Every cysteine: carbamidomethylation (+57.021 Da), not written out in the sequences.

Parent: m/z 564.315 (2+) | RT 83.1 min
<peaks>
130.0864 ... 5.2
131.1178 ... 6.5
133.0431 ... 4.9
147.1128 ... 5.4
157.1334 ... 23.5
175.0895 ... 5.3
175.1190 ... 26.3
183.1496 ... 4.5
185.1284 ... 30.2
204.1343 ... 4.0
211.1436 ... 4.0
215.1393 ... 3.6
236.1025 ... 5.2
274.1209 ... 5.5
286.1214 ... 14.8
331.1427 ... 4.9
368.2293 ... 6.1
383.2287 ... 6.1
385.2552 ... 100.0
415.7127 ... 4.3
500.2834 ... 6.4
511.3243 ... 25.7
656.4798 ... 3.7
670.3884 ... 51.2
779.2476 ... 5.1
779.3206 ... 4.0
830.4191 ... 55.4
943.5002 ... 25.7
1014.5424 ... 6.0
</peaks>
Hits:
1. LALCGLDPLR (confidence 99%)
Chemical formula: C49H86N14O14S; Monoisotopic mass: 1126.6169 Da; Share of listed intensity explained: 79%; Backbone bonds with an ion: 7 of 9; Measured neutral mass: 1126.615 Da; Order not shown by the fragments: G5-L6, P8-L9
Peak annotations:
133.0431: imm. C(cam)
157.1334: a2
175.1190: y1
183.1496: PL-CO internal
185.1284: b2
211.1436: PL internal
274.1209: LC internal
331.1427: LCG internal
368.2293: y3-NH3
385.2552: y3
415.7127: y7²⁺
500.2834: y4
670.3884: y6
830.4191: y7
943.5002: y8
1014.5424: y9

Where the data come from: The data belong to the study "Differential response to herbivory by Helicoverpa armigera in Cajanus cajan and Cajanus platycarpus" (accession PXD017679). Sample species: Cajanus cajan. Conditions of this sample: material: leaf. Digestion: trypsin. Data were collected on Q Exactive HF.